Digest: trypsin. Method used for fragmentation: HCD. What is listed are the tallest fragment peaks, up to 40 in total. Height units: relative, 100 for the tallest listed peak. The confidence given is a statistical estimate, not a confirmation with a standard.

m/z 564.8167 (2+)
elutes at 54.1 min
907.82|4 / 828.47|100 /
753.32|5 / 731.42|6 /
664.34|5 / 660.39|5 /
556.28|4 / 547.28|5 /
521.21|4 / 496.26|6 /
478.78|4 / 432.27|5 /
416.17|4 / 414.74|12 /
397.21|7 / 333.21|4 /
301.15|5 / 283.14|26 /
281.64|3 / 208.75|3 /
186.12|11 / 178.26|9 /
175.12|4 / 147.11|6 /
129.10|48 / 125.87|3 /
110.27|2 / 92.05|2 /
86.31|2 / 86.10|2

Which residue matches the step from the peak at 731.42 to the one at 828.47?
A residue mass of 97.05, that of proline (P), matches the observed gap of 97.05.

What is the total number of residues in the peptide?
The peptide has 11 residues.

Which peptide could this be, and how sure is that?
DGKPAVEVSVK, very strong

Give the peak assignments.
y1-18 (129.10), y1 (147.11), internal GK (186.12), b3-18 (283.14), b3 (301.15), y3 (333.21), y8^2 (414.74), y4 (432.27), y9^2 (478.78), y6 (660.39), y7 (731.42), y8 (828.47)

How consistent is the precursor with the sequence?
Using the theoretical m/z of 564.8166, one obtains an error of +0.2 ppm.

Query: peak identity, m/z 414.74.
The peak at m/z 414.74 is assigned to y8^2, which represents the last 8 residues (PAVEVSVK), charge 2+.

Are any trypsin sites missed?
No missed cleavages.

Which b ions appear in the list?
b3.